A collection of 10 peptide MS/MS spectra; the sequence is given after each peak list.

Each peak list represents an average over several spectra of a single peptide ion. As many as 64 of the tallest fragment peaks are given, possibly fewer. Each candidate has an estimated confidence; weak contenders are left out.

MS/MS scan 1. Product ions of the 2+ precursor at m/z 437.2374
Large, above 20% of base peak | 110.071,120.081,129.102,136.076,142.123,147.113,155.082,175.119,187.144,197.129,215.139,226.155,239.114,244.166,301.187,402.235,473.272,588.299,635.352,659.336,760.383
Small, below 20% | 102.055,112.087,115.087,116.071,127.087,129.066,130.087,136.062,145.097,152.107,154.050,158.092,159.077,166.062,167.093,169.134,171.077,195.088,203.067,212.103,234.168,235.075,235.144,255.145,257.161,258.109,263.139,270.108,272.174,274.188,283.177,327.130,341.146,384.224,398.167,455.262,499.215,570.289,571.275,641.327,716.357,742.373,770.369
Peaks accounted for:
147.113: y1
244.166: y2
301.187: y3
402.235: y4
473.272: y5
588.299: y6
659.336: y7
760.383: y8
215.139: b2
129.102: y1-H2O
130.087: y1-NH3
226.155: y2-H2O
283.177: y3-H2O
384.224: y4-H2O
455.262: y5-H2O
570.289: y6-H2O
571.275: y6-NH3
641.327: y7-H2O
742.373: y8-H2O
197.129: b2-H2O
187.144: a2
127.087: GP-CO internal
155.082: GP internal
159.077: TG internal
258.109: ADA internal
Putative IDs:
1. ITADATGPK (almost certain, 99%)
Mods: none

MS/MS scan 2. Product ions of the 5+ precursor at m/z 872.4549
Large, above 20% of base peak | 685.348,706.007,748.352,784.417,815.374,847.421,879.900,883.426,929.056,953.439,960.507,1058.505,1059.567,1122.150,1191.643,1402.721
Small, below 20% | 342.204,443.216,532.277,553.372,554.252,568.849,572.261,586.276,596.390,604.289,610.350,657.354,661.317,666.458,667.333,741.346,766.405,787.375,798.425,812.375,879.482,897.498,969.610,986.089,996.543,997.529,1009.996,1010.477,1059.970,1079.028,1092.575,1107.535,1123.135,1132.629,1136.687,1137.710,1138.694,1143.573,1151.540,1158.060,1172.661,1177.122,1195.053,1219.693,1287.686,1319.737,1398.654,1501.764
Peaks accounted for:
604.289: y4
741.346: y5
812.375: y6
883.426: y7
1143.573: y9
815.374: y14(2+)
879.900: y15(2+)
953.439: y16(2+)
1009.996: y17(2+)
1058.505: y18(2+)
706.007: y18(3+)
1151.540: y20(2+)
1195.053: y21(2+)
1092.575: b10
1191.643: b11
1319.737: b12
929.056: b17(2+)
1122.150: b21(2+)
586.276: y4-H2O
Putative IDs:
1. IDSQLIHADVVKPTLILLSGEPLFEGANDEFLAAHEHYR (highly likely, 90%)
Mods: none

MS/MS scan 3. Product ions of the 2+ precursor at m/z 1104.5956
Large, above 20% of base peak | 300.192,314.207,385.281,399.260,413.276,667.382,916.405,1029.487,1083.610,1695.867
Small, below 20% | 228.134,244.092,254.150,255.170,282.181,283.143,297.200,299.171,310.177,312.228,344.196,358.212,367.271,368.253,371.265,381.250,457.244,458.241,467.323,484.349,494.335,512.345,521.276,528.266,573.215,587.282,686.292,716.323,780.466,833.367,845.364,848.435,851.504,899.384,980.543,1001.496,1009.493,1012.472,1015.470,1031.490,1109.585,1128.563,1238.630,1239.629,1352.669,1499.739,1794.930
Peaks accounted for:
310.177: y2
457.244: y3
667.382: y5
780.466: y6
851.504: y7
980.543: y8
1109.585: y9
1238.630: y10
314.207: b3
413.276: b4
512.345: b5
494.335: b5-H2O
385.281: a4
484.349: a5
282.181: AIP internal
300.192: SLV internal
312.228: LVV internal
344.196: PVF internal
358.212: PIF internal
399.260: SLVV internal
521.276: PIFY internal
458.241: y3+i
Putative IDs:
1. ISLVVPVFN(deam)EEEAIPIFYK (almost certain, 99%)
Mods: deamidation on N9

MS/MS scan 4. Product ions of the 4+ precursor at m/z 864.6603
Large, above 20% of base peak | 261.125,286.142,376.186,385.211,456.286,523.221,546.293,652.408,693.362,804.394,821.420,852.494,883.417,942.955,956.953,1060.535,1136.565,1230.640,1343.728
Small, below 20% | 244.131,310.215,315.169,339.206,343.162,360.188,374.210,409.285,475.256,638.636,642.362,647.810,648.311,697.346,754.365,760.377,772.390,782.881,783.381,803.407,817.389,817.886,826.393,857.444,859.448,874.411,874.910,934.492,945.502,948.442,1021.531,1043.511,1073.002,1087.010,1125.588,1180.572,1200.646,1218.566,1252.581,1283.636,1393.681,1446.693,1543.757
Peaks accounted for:
475.256: y4
546.293: y5
693.362: y6
821.420: y7
934.492: y8
1021.531: y9
1136.565: y10
1283.636: y11
1446.693: y12
1543.757: y13
772.390: y13(2+)
376.186: b3
760.377: b6
1043.511: b8
1180.572: b9
647.810: b10(2+)
1393.681: b11
697.346: b11(2+)
754.365: b12(2+)
782.881: b13(2+)
826.393: b14(2+)
883.417: b15(2+)
956.953: b16(2+)
1087.010: b18(2+)
803.407: y7-H2O
804.394: y7-NH3
1073.002: y19-NH3(2+)
817.389: b14-H2O(2+)
817.886: b14-NH3(2+)
874.411: b15-H2O(2+)
874.910: b15-NH3(2+)
948.442: b16-NH3(2+)
1252.581: b21-H2O(2+)
261.125: PY internal
523.221: PYFD internal
648.311: b10(2+)+i
783.381: b13(2+)+i
Putative IDs:
1. IFDRNNPWHNVNGSNFPYFDSLQFADNVK (almost certain, 99%)
Mods: none

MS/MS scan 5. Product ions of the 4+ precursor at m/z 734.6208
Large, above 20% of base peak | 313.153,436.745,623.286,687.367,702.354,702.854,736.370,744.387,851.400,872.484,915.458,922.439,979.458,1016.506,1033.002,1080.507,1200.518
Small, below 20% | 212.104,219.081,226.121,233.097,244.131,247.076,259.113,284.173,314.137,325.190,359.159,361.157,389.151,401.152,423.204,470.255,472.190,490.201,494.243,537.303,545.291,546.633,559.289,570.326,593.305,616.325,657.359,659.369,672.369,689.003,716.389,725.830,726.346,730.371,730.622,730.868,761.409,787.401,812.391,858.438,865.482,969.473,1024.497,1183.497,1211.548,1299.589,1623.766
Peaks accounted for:
423.204: y3
212.104: y3(2+)
494.243: y4
623.286: y5
736.370: y6
851.400: y7
922.439: y8
979.458: y9
1080.507: y10
1211.548: y11
559.289: y5-CH4SO
672.369: y6-CH4SO
787.401: y7-CH4SO
858.438: y8-CH4SO
915.458: y9-CH4SO
1016.506: y10-CH4SO
725.830: y14-H2O(2+)
730.371: precursor-NH3(4+)
361.157: MTGA internal
389.151: AADM internal
730.622: precursor-NH3(4+)+i
730.868: precursor-NH3(4+)+2i
Putative IDs:
1. ISRAQLQEIAQTKAADMTGADIEAM(ox)TR (highly likely, 90%)
Mods: oxidation on M25

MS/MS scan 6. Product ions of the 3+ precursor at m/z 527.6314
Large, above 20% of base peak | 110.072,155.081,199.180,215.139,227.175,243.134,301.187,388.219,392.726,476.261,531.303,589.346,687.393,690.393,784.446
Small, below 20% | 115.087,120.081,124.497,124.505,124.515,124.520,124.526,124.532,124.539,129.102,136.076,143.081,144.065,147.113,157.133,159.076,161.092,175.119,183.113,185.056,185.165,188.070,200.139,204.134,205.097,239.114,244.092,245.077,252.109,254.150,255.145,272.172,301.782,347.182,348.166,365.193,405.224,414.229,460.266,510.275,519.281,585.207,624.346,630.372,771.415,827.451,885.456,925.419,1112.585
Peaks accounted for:
147.113: y1
204.134: y2
301.187: y3
388.219: y4
624.346: y6
771.415: y7
885.456: y8
1112.585: y10
227.175: b2
129.102: y1-H2O
199.180: a2
110.072: imm H
120.081: imm F
Putative IDs:
1. IILENLNFHVSPGK (almost certain, 99%)
Mods: none

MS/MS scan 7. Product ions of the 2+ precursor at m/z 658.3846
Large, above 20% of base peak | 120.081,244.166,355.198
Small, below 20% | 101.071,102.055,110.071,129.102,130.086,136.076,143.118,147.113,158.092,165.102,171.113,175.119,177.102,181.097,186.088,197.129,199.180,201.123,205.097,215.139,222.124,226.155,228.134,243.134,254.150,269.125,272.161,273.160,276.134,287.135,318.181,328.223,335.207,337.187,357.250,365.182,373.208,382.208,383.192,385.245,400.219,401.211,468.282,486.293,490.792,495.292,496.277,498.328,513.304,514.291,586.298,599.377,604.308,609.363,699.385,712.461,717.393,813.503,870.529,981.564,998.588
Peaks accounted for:
147.113: y1
244.166: y2
373.208: y3
486.293: y4
599.377: y5
712.461: y6
813.503: y7
870.529: y8
998.588: y9
171.113: b2
318.181: b3
604.308: b6
717.393: b7
129.102: y1-H2O
130.086: y1-NH3
226.155: y2-H2O
355.198: y3-H2O
468.282: y4-H2O
981.564: y9-NH3
490.792: y9-H2O(2+)
586.298: b6-H2O
699.385: b7-H2O
143.118: a2
158.092: QG-CO internal
177.102: GF-CO internal
186.088: QG internal
197.129: TL-H2O internal
205.097: GF internal
215.139: TL internal
243.134: IE internal
254.150: GTL-H2O internal
269.125: QGT-H2O internal
272.161: GTL internal
276.134: FQ internal
287.135: QGT internal
328.223: TLL internal
385.245: GTLL internal
400.219: QGTL internal
101.071: imm Q
102.055: imm E
120.081: imm F
273.160: GTL internal+i
Putative IDs:
1. IGFQGTLLIEPK (almost certain, 99%)
Mods: none

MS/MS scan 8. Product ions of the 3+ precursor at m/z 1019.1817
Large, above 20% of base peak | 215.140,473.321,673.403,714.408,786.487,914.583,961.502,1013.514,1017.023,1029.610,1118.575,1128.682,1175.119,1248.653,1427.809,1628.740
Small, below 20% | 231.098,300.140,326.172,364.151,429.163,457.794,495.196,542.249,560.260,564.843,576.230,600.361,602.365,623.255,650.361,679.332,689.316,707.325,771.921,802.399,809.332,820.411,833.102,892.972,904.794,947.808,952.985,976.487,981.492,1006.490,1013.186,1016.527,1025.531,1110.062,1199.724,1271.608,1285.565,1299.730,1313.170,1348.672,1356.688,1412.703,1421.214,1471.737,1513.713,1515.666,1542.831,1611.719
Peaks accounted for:
473.321: y4
602.365: y5
673.403: y6
786.487: y7
914.583: y8
457.794: y8(2+)
1029.610: y9
1128.682: y10
564.843: y10(2+)
1199.724: y11
600.361: y11(2+)
1427.809: y13
714.408: y13(2+)
1542.831: y14
771.921: y14(2+)
892.972: y16(2+)
961.502: y17(2+)
1025.531: y18(2+)
1118.575: y19(2+)
1175.119: y20(2+)
1248.653: y21(2+)
1313.170: y22(2+)
1356.688: y23(2+)
904.794: y23(3+)
1421.214: y24(2+)
947.808: y24(3+)
1471.737: y25(2+)
981.492: y25(3+)
215.140: b2
560.260: b5
707.325: b6
820.411: b7
1006.490: b8
1271.608: b10
1513.713: b12
1628.740: b13
952.985: y17-NH3(2+)
1016.527: y18-H2O(2+)
1017.023: y18-NH3(2+)
1110.062: y19-NH3(2+)
1412.703: y24-NH3(2+)
326.172: b3-H2O
542.249: b5-H2O
689.316: b6-H2O
802.399: b7-H2O
1611.719: b13-NH3
679.332: a6
1013.186: precursor-H2O(3+)
1013.514: precursor-NH3(3+)
231.098: TE internal
300.140: PMA internal
364.151: SEF internal
495.196: HNQD internal
Putative IDs:
1. ITESEFLWQHNQDPMAVDKLAEGIRK (almost certain, 99%)
Mods: none

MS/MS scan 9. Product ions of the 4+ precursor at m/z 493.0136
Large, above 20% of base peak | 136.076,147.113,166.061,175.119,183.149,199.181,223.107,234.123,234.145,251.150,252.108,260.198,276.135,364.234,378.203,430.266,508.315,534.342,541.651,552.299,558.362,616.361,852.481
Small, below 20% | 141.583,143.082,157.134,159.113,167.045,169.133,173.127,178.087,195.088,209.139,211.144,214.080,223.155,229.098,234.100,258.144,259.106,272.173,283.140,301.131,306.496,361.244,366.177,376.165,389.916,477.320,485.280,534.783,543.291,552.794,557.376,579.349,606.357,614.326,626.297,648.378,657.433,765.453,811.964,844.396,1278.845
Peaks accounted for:
147.113: y1
260.198: y2
361.244: y3
508.315: y4
579.349: y5
765.453: y7
852.481: y8
552.299: y11(2+)
251.150: b2
364.234: b3
477.320: b4
534.342: b5
648.378: b6
543.291: y11-H2O(2+)
223.155: a2
252.108: GGH internal
258.144: SVA internal
259.106: GNS internal
552.794: y11(2+)+i
Putative IDs:
1. IHLLGNSMGGHSSVAFTLK (almost certain, 99%)
Mods: none

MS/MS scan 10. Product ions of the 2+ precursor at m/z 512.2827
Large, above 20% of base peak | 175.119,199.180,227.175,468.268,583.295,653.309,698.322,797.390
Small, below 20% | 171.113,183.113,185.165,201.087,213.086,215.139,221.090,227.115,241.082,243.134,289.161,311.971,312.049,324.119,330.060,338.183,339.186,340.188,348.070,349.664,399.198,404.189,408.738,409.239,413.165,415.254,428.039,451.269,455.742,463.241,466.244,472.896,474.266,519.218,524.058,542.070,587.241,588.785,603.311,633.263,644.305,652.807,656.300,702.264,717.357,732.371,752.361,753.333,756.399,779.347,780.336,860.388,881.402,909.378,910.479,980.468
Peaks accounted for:
175.119: y1
468.268: y4
583.295: y5
698.322: y6
349.664: y6(2+)
797.390: y7
399.198: y7(2+)
910.479: y8
455.742: y8(2+)
227.175: b2
732.371: b7-H2O
199.180: a2
Putative IDs:
1. ILVDDGHVR (almost certain, 99%)
Mods: none

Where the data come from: Sample from Escherichia coli. Fragmentation technique: HCD.